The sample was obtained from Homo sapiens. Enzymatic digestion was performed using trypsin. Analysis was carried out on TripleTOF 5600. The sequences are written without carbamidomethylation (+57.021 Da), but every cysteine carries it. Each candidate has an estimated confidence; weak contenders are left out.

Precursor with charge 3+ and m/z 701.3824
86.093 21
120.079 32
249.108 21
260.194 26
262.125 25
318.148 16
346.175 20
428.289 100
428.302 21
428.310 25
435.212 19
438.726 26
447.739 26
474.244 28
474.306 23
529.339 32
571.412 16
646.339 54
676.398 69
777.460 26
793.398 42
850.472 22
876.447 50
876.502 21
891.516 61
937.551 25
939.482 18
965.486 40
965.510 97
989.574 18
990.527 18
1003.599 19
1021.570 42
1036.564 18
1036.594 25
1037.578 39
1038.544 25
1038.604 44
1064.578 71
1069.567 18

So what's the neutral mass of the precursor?
It is 2101.125 Da, since (m/z − 1.00728) × 3 gives that value.

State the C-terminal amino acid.
Lysine, i.e. K.

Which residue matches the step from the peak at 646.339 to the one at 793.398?
The residue mass of phenylalanine (F) is 147.068, which matches the gap of 147.059.

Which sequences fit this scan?
1. SGRPTFFTAVFNTFTPAIK, confident

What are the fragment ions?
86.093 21 ?
120.079 32 immonium F
249.108 21 ?
260.194 26 y2
262.125 25 ?
318.148 16 ?
346.175 20 internal PTF
428.289 100 y4
428.302 21 ?
428.310 25 ?
435.212 19 ?
438.726 26 b8-H2O++
447.739 26 ?
474.244 28 b9-H2O++
474.306 23 ?
529.339 32 y5
571.412 16 ?
646.339 54 b6
676.398 69 y6
777.460 26 y7
793.398 42 b7
850.472 22 ?
876.447 50 b8-H2O
876.502 21 ?
891.516 61 ?
937.551 25 ?
939.482 18 ?
965.486 40 b9
965.510 97 ?
989.574 18 ?
990.527 18 ?
1003.599 19 ?
1021.570 42 ?
1036.564 18 ?
1036.594 25 ?
1037.578 39 ?
1038.544 25 y9
1038.604 44 ?
1064.578 71 ?
1069.567 18 ?